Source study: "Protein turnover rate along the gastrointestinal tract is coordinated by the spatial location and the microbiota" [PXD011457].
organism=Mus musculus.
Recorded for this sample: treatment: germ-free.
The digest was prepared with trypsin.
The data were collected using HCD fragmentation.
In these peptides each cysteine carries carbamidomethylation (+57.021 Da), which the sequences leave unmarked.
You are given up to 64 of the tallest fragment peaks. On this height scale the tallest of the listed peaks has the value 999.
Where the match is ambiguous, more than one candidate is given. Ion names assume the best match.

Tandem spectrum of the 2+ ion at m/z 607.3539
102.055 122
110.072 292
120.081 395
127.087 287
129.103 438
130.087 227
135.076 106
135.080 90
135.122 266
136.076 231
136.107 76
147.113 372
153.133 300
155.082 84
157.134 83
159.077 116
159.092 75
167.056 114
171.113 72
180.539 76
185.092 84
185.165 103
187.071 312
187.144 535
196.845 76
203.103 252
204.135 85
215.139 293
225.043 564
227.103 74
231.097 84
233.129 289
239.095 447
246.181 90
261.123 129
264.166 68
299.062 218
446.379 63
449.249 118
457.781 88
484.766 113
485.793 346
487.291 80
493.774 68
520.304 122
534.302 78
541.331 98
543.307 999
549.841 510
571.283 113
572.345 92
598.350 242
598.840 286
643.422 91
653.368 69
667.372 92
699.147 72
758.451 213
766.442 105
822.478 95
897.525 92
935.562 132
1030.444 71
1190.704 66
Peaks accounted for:
- 147.113: y1
- 246.181: y2
- 643.422: y6
- 758.451: y7
- 457.781: y8^2
- 549.841: y10^2
- 187.071: b2
- 571.283: b5
- 449.249: b8^2
- 484.766: b9^2
- 534.302: b10^2
- 129.103: y1-H2O
- 130.087: y1-NH3
- 897.525: y8-NH3
- 541.331: y10-NH3^2
- 159.077: a2
- 598.350: precursor-H2O^2
- 598.840: precursor-NH3^2
Top hit: DAIRDGLRAVK (confidence 65%); else DALRDGLRAVK (confidence 30%)